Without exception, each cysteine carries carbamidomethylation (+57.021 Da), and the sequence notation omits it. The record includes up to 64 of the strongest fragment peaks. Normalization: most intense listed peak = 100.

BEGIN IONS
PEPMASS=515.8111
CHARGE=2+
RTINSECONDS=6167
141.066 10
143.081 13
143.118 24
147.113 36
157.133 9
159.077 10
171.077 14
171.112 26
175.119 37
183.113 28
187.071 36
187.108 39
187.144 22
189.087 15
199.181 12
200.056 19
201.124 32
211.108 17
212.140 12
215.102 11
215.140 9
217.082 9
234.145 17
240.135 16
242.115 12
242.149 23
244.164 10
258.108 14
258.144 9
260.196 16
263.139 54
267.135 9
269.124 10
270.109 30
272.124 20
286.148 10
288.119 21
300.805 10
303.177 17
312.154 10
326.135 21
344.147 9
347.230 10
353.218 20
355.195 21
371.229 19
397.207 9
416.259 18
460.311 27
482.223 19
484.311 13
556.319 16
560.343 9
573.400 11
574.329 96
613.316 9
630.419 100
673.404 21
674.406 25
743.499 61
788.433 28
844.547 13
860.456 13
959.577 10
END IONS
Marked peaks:
- y(1), 147.113
- y(2), 260.196
- y(4), 460.311
- y(5), 573.400
- y(6), 630.419
- y(7), 743.499
- y(8), 844.547
- y(9), 959.577
- b(2), 187.071
- b(3), 288.119
- b(3)-H2O, 270.109
- a(2), 159.077
- internal-GIS-H2O, 240.135
- internal-GIS, 258.144
- internal-IGIS, 371.229
Assignment: AN(deam)TIGISLIK
Certainty: confident, 99%
PTMs: deamidation on N2; Molecular formula: C46H83N11O15; Calculated monoisotopic mass: 1029.6070 Da; Mass error: +0.6 ppm; Intensity explained: 31%; Backbone bonds with an ion: 8 of 9; Species: Rattus norvegicus; Measured neutral mass: 1029.608 Da

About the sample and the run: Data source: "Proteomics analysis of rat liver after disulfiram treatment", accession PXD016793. The sample was taken from Rattus norvegicus. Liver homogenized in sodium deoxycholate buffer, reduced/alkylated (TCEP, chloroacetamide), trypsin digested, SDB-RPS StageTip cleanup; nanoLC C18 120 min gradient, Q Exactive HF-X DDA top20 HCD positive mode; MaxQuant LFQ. Conditions of this sample: strain: Sprague-Dawley; material: liver; treatment: none (standard diet alone); dose: 0 mg/kg body weight; medium: standard diet; time: 12 weeks. Peptides were generated by digestion with trypsin. Ions fragmented via HCD.